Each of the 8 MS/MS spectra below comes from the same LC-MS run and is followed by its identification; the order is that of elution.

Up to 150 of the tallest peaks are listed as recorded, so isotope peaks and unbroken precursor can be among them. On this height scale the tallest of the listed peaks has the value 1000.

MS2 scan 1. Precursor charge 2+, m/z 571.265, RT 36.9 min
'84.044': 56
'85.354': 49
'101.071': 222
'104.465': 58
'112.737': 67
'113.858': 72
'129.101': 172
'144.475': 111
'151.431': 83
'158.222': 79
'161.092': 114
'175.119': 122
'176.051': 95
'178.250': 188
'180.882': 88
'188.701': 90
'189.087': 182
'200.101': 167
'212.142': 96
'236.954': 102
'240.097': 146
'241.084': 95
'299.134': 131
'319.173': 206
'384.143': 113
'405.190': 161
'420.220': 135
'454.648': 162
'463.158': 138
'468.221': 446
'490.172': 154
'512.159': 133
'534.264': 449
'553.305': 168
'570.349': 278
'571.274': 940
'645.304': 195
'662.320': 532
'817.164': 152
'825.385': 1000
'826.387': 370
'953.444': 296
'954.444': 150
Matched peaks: 175.12: y1 +R | 319.17: y3 +SG | 420.22: y4 +T | 534.26: y5 +N | 662.32: y6 +Q | 825.39: y7 +Y | 953.44: y8 +Q | 189.09: b2 +TS | 468.22: y8-H2O++ | 299.13: b3-H2O | 161.09: a2 | 84.04: Imm-Q-NH3 | 101.07: Imm-Q | 826.39: y7 13C | 954.44: y8 13C
Match: TSQYQNTSGR
Posterior probability: 99%
Share of listed intensity explained: 50% | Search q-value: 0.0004

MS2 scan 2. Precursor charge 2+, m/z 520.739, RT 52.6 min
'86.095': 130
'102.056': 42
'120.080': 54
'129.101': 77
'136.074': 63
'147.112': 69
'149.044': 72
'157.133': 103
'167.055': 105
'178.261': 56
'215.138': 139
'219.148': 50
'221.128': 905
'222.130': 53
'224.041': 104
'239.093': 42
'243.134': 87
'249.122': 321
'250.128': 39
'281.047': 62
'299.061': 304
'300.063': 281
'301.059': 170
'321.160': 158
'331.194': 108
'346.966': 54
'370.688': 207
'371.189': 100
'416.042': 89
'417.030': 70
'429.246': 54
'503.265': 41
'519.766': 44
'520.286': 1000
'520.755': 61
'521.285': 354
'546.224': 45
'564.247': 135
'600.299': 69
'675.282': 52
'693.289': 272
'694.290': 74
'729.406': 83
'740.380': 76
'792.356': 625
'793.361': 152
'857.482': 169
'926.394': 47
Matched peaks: 147.11: y1 +K | 321.16: y2 +C[+71.0371] | 564.25: y4 +NE | 693.29: y5 +E | 792.36: y6 +V | 249.12: b2 +TF | 129.10: y1-H2O | 675.28: y5-H2O | 221.13: a2 | 102.06: Imm-E | 120.08: Imm-F | 222.13: a2 13C | 250.13: b2 13C | 694.29: y5 13C | 793.36: y6 13C
Match: TFVENEC[+71.0371]K
Posterior probability: 90%

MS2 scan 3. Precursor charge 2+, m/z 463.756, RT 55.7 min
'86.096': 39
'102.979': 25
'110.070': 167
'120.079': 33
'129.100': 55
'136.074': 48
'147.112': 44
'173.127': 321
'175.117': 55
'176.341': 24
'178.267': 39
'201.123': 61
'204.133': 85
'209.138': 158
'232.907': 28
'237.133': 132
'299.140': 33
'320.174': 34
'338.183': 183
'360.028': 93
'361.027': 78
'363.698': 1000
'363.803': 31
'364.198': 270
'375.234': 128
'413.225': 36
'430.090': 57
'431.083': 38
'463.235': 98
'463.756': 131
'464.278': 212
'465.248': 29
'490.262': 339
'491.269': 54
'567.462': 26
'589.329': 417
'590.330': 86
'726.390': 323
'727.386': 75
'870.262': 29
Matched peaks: 175.12: y1 +R | 375.23: y3 +LS | 490.26: y4 +D | 589.33: y5 +V | 726.39: y6 +H | 363.70: y6++ | 201.12: b2 +TV | 338.18: b3 +H | 320.17: b3-H2O | 173.13: a2 | 463.76: parent++ | 209.14: int. VH-CO | 237.13: int. VH | 465.25: int. HVDL | 86.10: Imm-L/I | 110.07: Imm-H | 364.20: y6++ 13C | 491.27: y4 13C | 590.33: y5 13C
Match: TVHVDLSR
Posterior probability: 99%
Share of listed intensity explained: 77% | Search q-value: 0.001

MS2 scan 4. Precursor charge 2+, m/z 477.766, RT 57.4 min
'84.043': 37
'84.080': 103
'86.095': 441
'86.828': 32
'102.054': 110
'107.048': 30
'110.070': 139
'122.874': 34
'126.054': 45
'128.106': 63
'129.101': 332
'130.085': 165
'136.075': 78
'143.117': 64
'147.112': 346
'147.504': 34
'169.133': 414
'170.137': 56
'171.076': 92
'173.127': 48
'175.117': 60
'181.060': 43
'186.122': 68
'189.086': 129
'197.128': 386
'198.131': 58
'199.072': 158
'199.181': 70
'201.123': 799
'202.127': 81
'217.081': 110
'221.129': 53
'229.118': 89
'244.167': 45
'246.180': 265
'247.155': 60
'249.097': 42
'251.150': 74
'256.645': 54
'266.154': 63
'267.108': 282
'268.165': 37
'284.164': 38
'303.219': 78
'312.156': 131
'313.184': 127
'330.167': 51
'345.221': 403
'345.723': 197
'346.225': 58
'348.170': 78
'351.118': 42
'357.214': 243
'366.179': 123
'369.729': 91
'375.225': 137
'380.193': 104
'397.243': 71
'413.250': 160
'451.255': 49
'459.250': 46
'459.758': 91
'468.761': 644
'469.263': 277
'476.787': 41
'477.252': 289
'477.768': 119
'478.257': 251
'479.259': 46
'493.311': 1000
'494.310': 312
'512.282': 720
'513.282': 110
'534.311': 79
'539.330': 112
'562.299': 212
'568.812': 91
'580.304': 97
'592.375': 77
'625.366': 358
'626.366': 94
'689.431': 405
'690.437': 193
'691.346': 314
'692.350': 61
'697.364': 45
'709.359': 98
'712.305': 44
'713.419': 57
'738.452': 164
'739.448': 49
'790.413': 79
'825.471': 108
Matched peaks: 147.11: y1 +K | 246.18: y2 +V | 375.23: y3 +E | 512.28: y4 +H | 256.65: y4++ | 625.37: y5 +I | 313.18: y5++ | 738.45: y6 +L | 369.73: y6++ | 825.47: y7 +S | 413.25: y7++ | 217.08: b2 +ES | 330.17: b3 +L | 580.30: b5 +IH | 709.36: b6 +E | 129.10: y1-H2O | 130.09: y1-NH3 | 357.21: y3-H2O | 199.07: b2-H2O | 312.16: b3-H2O | 562.30: b5-H2O | 691.35: b6-H2O | 790.41: b7-H2O | 102.05: a1 | 189.09: a2 | 468.76: parent-H2O++ | 477.77: parent++ | 173.13: int. SL-CO | 201.12: int. SL | 229.12: int. EV | 249.10: int. HE-H2O | 251.15: int. IH | 267.11: int. HE | 366.18: int. HEV | 380.19: int. IHE | 479.26: int. IHEV | 84.08: Imm-K-NH3 | 86.10: Imm-L/I | 110.07: Imm-H | 202.13: int. SL 13C | 469.26: parent-H2O++ 13C | 513.28: y4 13C | 626.37: y5 13C | 692.35: b6-H2O 13C
Match: ESLIHEVK
Posterior probability: 99%
Share of listed intensity explained: 58% | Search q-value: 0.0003

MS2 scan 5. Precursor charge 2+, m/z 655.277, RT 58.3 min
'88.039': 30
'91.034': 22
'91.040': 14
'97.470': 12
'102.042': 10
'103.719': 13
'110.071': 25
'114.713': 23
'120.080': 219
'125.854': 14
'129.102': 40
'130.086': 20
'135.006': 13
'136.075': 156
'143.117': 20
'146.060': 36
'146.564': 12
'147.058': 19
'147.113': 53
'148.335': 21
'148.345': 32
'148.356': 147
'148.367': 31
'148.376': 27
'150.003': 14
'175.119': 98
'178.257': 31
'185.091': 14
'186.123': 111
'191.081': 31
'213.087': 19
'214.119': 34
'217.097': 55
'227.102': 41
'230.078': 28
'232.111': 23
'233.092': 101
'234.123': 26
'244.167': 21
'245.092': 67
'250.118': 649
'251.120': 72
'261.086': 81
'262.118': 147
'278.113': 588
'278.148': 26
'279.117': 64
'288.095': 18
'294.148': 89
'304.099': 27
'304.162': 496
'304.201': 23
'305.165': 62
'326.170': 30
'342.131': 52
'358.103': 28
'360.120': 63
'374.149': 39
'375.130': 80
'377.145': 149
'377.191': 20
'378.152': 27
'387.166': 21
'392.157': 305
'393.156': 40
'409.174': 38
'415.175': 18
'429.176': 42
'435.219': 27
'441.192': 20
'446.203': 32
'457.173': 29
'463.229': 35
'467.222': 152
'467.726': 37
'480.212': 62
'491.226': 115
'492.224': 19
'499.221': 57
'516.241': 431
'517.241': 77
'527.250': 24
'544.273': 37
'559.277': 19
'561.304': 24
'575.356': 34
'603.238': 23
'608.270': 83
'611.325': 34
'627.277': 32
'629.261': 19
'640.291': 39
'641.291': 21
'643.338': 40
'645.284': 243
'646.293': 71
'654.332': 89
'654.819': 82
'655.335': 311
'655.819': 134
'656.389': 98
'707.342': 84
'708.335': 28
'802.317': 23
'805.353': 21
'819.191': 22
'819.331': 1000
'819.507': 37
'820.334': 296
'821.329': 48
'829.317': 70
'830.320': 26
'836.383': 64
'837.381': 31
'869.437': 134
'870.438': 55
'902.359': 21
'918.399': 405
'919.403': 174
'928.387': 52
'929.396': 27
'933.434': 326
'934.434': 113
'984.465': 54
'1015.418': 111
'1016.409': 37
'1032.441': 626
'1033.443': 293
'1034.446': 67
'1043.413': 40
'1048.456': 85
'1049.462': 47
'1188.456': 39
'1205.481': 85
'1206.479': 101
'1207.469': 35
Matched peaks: 175.12: y1 +R | 304.16: y2 +E | 516.24: y4 +PD | 645.28: y5 +E | 819.33: y6 +C[+71.0371] | 918.40: y7 +V | 1032.44: y8 +N | 278.11: b2 +NY | 392.16: b3 +N | 491.23: b4 +V | 627.28: y5-H2O | 1015.42: y8-NH3 | 261.09: b2-NH3 | 374.15: b3-H2O | 375.13: b3-NH3 | 250.12: a2 | 463.23: a4 | 185.09: int. PD-CO | 186.12: int. NV-CO | 213.09: int. PD | 214.12: int. NV | 227.10: int. EP | 304.10: int. C[+71.0371]E | 342.13: int. EPD | 88.04: Imm-D | 136.08: Imm-Y | 251.12: a2 13C | 279.12: b2 13C | 305.17: y2 13C | 393.16: b3 13C | 517.24: y4 13C | 646.29: y5 13C | 820.33: y6 13C | 919.40: y7 13C | 1033.44: y8 13C | 1034.45: y8 13C2
Match: NYNVC[+71.0371]EPDER
Posterior probability: 90%

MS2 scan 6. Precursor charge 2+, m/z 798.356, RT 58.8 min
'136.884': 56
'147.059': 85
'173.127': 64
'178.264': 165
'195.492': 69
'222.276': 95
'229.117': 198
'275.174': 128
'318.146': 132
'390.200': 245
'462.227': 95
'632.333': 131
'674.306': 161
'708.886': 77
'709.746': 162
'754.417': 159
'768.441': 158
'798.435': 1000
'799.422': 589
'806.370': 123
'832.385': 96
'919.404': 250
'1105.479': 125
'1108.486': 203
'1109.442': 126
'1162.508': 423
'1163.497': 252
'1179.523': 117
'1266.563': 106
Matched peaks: 275.17: y2 +QK | 390.20: y3 +D | 632.33: y5 +EI | 806.37: y6 +C[+71.0371] | 1108.49: y8 +C[+71.0371]Q | 1179.52: y9 +A | 1266.56: y10 +S | 229.12: b2 +ID | 1162.51: y9-NH3
Match: IDTSAC[+71.0371]QC[+71.0371]EIDQK
Posterior probability: 90%

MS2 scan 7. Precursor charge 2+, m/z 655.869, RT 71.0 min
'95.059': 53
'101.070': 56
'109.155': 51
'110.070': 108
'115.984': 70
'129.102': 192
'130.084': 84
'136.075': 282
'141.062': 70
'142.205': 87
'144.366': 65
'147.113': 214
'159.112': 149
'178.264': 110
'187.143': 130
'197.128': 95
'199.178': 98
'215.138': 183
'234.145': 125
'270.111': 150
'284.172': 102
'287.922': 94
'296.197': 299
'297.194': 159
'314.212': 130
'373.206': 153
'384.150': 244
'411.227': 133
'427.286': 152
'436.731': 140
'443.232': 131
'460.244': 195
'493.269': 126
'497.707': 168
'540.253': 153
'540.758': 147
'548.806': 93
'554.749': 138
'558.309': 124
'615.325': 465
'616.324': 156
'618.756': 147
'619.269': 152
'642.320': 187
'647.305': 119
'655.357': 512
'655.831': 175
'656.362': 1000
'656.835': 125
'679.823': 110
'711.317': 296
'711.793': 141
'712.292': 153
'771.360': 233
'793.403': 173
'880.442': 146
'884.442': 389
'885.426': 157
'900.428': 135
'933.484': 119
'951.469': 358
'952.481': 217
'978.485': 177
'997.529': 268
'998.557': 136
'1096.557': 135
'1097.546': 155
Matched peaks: 147.11: y1 +K | 234.15: y2 +S | 642.32: y6 | 771.36: y7 +E | 884.44: y8 +I | 997.53: y9 +L | 548.81: y10++ +V | 215.14: b2 +IT | 314.21: b3 +V | 427.29: b4 +L | 129.10: y1-H2O | 130.08: y1-NH3 | 197.13: b2-H2O | 296.20: b3-H2O | 187.14: a2 | 110.07: Imm-H
Match: ITVLIEGHVDSK
Posterior probability: 99%
Share of listed intensity explained: 24% | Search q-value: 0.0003

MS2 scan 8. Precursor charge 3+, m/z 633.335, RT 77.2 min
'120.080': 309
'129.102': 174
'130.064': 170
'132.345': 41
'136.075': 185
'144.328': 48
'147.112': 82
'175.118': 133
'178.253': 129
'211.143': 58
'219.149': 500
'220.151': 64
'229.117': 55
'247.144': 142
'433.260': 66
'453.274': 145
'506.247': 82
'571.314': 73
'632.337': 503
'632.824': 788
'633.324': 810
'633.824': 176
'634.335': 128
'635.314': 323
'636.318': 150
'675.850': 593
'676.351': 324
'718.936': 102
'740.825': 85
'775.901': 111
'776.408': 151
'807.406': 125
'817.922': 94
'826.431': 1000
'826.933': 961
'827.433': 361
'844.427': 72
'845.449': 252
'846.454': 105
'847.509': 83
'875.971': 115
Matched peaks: 175.12: y1 +R | 635.31: y5 | 845.45: y7 +PI | 675.85: y11++ | 775.90: y13++ +SL | 826.43: y14++ +T | 875.97: y15++ +V | 247.14: b2 +FV | 817.92: y14-NH3++ | 219.15: a2 | 211.14: int. LP | 506.25: int. PHRD | 120.08: Imm-F | 220.15: a2 13C | 636.32: y5 13C | 676.35: y11++ 13C | 776.41: y13++ 13C | 826.93: y14++ 13C | 827.43: y14++ 13C2 | 846.45: y7 13C
Match: FVTSLPHRDPIPFSER
Posterior probability: 90%
Share of listed intensity explained: 59% | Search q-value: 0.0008

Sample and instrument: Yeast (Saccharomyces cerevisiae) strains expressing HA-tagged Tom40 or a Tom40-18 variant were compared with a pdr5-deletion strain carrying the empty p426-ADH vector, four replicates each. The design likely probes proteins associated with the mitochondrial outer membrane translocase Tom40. The sample: organism: Saccharomyces cerevisiae. Digestion enzyme: trypsin. MS2 fragmentation method: HCD.